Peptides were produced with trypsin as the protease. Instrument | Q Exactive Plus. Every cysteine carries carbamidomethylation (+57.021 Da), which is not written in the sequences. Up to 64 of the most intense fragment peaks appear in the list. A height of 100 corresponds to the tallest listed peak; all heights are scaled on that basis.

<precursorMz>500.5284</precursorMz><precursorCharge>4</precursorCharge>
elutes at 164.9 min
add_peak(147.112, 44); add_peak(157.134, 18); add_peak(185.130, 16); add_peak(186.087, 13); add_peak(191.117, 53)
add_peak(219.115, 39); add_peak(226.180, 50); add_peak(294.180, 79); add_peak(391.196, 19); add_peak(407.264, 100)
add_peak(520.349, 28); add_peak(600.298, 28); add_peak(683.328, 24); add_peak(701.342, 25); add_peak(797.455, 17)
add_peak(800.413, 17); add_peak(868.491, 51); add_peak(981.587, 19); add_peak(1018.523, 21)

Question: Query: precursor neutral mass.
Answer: (m/z − 1.00728) × 4 = 1998.084 Da.

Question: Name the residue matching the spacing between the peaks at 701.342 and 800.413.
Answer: The two peaks differ by 99.071; this matches valine (V), residue mass 99.068.

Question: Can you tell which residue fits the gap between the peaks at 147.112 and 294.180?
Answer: Observed difference: 147.068. Matching residue: phenylalanine (F). Residue mass: 147.068.

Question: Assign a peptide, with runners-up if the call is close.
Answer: KLDQDTVFALANYILFK
Estimated confidence: secure

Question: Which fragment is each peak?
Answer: 147.112 y1, 157.134 internal AL-CO, 185.130 internal AL, 186.087 internal AN, 191.117 internal FA-CO, 219.115 internal FA, 294.180 y2, 391.196 internal NYI, 407.264 y3, 520.349 y4, 600.298 b5, 683.328 b6-H2O, 701.342 b6, 797.455 y6, 800.413 b7, 868.491 y7, 1018.523 b9